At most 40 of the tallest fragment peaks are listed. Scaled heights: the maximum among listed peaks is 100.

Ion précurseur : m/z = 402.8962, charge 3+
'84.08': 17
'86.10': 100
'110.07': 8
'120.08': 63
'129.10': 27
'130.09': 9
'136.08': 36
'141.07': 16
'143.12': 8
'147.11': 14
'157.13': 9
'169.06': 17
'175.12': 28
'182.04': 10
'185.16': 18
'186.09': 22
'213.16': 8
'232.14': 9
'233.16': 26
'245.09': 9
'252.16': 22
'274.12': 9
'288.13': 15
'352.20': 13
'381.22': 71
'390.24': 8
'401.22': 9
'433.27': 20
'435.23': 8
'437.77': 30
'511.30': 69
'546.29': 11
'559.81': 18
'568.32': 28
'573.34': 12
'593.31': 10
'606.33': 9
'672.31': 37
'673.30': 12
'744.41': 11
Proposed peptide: ANFLAVRPYR, probability 0.99
Modified residues: none
Cleavages seen: 6 of 9
Precursor neutral mass: 1205.667 Da
Residues the ladder does not order: A5-R7, P8-Y9
Peak labels: 86.10 -> imm L/I, 120.08 -> imm F, 136.08 -> imm Y, 169.06 -> b2-NH3, 175.12 -> y1, 186.09 -> b2, 381.22 -> y6 2+, 435.23 -> y3, 437.77 -> y7 2+, 511.30 -> y8 2+, 559.81 -> y9-NH3 2+, 568.32 -> y9 2+, 744.41 -> y6-NH3

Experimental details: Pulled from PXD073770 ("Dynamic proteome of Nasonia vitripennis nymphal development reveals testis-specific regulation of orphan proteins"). The biological material was derived from Nasonia vitripennis. Protease used: trypsin. The data come from Q Exactive HF.